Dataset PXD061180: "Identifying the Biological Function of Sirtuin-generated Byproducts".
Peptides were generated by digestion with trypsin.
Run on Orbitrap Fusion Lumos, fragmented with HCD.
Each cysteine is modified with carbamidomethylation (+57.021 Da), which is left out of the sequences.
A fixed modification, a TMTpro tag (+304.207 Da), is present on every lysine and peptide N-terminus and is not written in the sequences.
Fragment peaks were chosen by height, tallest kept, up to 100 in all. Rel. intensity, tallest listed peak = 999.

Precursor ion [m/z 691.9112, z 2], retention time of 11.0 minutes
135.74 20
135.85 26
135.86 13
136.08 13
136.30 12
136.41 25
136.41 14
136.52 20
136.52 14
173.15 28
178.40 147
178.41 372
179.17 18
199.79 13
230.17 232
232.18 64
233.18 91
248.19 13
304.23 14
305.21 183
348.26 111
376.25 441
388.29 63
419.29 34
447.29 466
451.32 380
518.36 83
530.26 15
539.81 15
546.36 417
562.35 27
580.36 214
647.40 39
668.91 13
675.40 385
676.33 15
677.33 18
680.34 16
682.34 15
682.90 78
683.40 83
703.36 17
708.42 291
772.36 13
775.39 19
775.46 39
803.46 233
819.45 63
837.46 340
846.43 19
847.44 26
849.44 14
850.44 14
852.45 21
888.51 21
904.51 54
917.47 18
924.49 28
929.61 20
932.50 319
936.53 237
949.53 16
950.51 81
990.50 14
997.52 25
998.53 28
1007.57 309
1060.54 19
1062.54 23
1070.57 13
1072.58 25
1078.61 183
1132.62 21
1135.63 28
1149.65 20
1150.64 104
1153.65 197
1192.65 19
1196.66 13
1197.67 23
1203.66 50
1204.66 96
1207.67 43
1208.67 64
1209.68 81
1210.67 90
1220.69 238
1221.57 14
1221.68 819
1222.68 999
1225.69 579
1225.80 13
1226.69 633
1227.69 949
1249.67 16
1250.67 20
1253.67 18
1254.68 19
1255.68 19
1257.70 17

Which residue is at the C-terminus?
K, that is, lysine.

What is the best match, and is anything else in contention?
AAVEQEK (near certain, 99%)

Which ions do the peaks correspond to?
{"305.21": "intact tag", "348.26": "a1", "376.25": "b1", "419.29": "a2", "447.29": "b2", "451.32": "y1", "518.36": "a3", "546.36": "b3", "562.35": "y2-H2O", "580.36": "y2", "647.40": "a4", "675.40": "b4", "682.90": "prec-H2O^2+", "683.40": "prec-NH3^2+", "708.42": "y3", "775.46": "a5", "803.46": "b5", "819.45": "y4-H2O", "837.46": "y4", "904.51": "a6", "932.50": "b6", "936.53": "y5", "1007.57": "y6"}

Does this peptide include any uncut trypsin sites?
Count: 0.

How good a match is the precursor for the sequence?
The deviation from the calculated m/z of 691.9104 is +1.2 ppm.

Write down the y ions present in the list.
y1, y2, y3, y4, y5 and y6.